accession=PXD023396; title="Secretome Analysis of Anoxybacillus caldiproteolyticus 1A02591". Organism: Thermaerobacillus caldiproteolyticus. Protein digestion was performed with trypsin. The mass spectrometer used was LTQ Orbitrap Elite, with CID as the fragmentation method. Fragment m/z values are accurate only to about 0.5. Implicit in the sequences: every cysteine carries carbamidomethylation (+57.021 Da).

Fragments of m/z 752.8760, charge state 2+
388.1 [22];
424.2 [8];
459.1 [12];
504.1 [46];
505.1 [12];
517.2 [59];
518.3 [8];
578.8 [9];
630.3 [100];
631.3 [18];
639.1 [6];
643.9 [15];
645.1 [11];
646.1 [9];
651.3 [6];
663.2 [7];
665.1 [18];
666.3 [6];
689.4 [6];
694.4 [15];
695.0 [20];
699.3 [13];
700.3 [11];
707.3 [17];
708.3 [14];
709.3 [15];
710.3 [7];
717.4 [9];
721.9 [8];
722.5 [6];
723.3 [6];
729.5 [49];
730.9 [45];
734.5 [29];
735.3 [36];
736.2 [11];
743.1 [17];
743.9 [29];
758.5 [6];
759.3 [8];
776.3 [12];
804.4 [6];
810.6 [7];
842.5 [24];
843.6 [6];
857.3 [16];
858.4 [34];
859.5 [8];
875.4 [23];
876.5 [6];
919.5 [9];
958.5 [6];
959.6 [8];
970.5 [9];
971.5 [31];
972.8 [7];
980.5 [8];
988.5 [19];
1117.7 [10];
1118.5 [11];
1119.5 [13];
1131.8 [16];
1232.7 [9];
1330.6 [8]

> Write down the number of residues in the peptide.
A total of 13 residues.

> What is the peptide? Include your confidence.
ASNTCELVLENVR
Assignment confidence: 99%

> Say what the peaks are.
630.3: y(5); 517.2: y(4) or b(5)-NH3; 729.5: y(6); 858.4: b(8)-NH3; 971.5: y(8); 743.9: p-H2O^2; 842.5: y(7); 875.4: b(8); 388.1: y(3); 988.5: b(9); 631.3: y(5) iso1; 857.3: b(8)-H2O; 776.3: b(7); 1232.7: y(10); 970.5: b(9)-H2O; 717.4: y(12)^2; 1330.6: b(12); 859.5: b(8)-NH3 iso1; 759.3: b(7)-NH3; 663.2: b(6); 843.6: y(7) iso1; 876.5: b(8) iso1

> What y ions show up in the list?
y3, y5, y6, y7, y8, y10 and y12.

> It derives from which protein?
Acyl-CoA dehydrogenase (HNR31_002156, A0A7V9Z7H1), residues 207 to 219.